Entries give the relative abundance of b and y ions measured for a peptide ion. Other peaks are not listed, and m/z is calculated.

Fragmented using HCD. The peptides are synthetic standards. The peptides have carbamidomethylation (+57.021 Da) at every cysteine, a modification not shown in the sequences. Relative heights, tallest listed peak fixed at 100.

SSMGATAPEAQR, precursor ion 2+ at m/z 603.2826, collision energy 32
175.071[10] b2
175.119[9] y1
363.133[6] b4
374.215[11] y3
434.170[5] b5
503.257[3] y4
600.310[100] y5
606.255[2] b7
671.347[44] y6
772.395[75] y7
843.432[24] y8
900.453[71] y9
1031.494[10] y10

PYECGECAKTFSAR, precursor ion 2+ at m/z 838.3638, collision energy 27
261.123[49] b2
390.166[40] b3
550.197[25] b4
581.304[49] y5
643.784[97] y11^2
708.306[100] y12^2
789.837[71] y13^2
940.467[45] y8
1069.510[24] y9
1126.531[60] y10
1286.562[81] y11

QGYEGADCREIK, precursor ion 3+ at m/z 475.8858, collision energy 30
147.113[23] y1
260.197[17] y2
353.189[39] y5^2
410.703[12] y6^2
446.221[22] y7^2
474.732[100] y8^2
539.253[44] y9^2
620.785[15] y10^2
649.296[22] y11^2

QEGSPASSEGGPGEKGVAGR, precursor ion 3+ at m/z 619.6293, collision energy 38
175.119[16] y1
232.140[15] y2
258.108[21] b2
294.185[7] y6^2
303.178[28] y3
315.130[12] b3
387.217[4] y8^2
402.162[8] b4
402.246[10] y4
435.743[56] y9^2
459.267[90] y5
464.254[36] y10^2
492.765[70] y11^2
557.286[22] y12^2
587.362[53] y6
600.802[44] y13^2
644.318[100] y14^2
679.837[60] y15^2
716.405[16] y7
728.363[95] y16^2
771.879[6] y17^2
773.426[24] y8
800.390[14] y18^2
870.479[61] y9
927.501[32] y10
984.522[74] y11
1113.565[20] y12
1200.597[24] y13
1287.629[23] y14
1358.666[11] y15